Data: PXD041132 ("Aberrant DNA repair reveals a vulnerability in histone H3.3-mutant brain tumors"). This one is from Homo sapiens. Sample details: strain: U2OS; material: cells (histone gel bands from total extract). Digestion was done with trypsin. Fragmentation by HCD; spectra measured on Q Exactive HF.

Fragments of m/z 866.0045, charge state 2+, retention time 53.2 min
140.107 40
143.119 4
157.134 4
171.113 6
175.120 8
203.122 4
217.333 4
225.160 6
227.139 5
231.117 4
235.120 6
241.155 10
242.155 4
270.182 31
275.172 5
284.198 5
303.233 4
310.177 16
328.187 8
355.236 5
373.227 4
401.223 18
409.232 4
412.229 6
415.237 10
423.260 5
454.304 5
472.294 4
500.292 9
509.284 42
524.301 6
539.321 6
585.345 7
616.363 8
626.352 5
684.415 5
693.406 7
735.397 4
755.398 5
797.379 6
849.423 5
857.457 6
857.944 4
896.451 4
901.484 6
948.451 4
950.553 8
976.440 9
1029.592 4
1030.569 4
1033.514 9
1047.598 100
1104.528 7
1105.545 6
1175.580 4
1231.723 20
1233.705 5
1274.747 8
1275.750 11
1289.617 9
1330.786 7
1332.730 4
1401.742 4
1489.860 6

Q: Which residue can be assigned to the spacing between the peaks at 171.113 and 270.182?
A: Gap 99.069: valine (V), residue mass 99.068.

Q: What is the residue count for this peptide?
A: Number of residues: 15.

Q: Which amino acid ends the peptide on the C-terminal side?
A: Lysine (K).

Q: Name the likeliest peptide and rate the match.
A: GLVMVK[Propionyl]PGSIK[Propionyl]PHQK
Assignment confidence: probable
Not ruled out: -

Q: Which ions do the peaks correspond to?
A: 1047.598: y_9, 509.284: y_4, 270.182: b_3, 1231.723: y_10, 401.223: b_4, 415.237: internal-MVK[Propionyl], 500.292: b_5, 616.363: y_10++, 693.406: y_5, 1330.786: y_11, 235.120: internal-PH, 171.113: b_2, 539.321: internal-PGSIK[Propionyl], 412.229: y_3, 524.301: y_9++, 684.415: b_6, 284.198: internal-VK[Propionyl], 275.172: y_2, 1029.592: y_9-H2O, 1030.569: y_9-NH3, 143.119: a_2, 203.122: internal-VM-CO, 472.294: a_5, 231.117: internal-VM, 373.227: a_4

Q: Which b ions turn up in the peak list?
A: b2, b3, b4, b5 and b6.

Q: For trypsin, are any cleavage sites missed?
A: Zero.

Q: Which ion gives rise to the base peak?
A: The peak at m/z 1047.598 belongs to y_9, i.e. the last 9 residues (PGSIKPHQK), charge 1+.